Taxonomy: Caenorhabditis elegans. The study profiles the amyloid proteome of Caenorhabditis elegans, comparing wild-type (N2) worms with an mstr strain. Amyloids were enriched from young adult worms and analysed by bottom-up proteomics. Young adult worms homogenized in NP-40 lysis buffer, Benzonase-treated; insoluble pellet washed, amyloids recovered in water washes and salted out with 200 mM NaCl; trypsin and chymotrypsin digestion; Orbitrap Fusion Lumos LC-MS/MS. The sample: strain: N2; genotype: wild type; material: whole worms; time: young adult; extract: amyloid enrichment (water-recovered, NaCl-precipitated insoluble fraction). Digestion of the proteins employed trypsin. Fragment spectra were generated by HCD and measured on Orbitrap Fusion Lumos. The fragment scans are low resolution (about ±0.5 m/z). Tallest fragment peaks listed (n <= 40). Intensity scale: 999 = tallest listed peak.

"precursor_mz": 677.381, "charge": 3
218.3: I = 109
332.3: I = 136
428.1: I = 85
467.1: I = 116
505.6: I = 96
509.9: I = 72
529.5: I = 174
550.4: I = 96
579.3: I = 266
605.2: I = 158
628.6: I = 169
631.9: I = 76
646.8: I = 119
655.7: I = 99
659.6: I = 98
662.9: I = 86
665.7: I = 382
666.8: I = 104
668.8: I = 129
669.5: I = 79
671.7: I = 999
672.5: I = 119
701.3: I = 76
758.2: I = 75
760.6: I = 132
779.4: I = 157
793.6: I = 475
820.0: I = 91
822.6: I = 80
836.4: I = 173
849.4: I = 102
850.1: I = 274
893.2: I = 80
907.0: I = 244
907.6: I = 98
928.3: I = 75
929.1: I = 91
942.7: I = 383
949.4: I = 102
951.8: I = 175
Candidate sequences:
1. QLREQPHREVQLALNAK - 99%
Mods: none
Molecular formula: C87H148N30O26
Calculated monoisotopic mass: 2029.1181 Da
Share of listed intensity explained: 52%
Precursor neutral mass: 2029.121 Da
Residues the ladder does not order: L2-Q11
Peak labels: y2 (218.3), y3 (332.3), y16++ (951.8), b11++ (701.3), b12++ (758.2), b13++ (793.6), b13+++ (529.5), b14++ (850.1), b15++ (907.0), b15+++ (605.2), b16++ (942.7), b10-H2O++ (628.6), precursor-H2O+++ (671.7)